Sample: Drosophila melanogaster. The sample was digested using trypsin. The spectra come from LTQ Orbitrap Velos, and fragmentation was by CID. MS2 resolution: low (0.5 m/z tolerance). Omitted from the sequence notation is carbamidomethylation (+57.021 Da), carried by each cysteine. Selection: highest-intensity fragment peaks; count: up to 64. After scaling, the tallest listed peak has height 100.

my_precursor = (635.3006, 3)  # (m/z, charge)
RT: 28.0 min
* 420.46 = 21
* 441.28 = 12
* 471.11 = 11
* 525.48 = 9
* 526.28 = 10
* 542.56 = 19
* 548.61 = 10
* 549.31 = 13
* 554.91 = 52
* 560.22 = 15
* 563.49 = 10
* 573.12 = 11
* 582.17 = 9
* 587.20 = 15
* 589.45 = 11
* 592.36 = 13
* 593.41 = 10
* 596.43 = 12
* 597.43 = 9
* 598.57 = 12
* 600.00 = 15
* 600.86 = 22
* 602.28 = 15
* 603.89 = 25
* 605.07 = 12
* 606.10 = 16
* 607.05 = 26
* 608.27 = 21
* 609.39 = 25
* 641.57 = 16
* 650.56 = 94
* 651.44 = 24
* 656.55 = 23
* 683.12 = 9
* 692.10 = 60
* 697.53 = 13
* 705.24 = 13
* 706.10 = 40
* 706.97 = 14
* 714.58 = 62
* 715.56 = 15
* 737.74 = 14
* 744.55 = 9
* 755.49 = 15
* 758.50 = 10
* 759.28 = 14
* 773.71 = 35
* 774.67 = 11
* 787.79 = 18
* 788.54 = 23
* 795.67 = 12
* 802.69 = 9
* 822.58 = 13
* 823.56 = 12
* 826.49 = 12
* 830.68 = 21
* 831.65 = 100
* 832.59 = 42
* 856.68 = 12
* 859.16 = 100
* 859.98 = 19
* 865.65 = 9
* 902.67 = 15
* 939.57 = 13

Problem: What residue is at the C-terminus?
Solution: Arginine, symbol R.

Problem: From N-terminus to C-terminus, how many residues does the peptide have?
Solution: 15 residues in total.

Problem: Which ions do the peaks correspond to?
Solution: 441.28 (y3 +HER), 542.56 (y8^2), 607.05 (y9^2 +E), 650.56 (y10^2 +S), 714.58 (y11^2 +Q), 831.65 (y13^2 +SF), 554.91 (y13^3), 692.10 (b6), 865.65 (b14^2)

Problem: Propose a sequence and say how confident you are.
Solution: ELSFQSEEDRKNHER
Probability correct: 99%

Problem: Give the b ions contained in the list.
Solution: b6 and b14.

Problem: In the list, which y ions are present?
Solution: y3, y8, y9, y10, y11 and y13.

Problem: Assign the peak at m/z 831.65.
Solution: Ion: y13^2. m/z: 831.65. Corresponds to the last 13 residues (SFQSEEDRKNHER), charge 2+.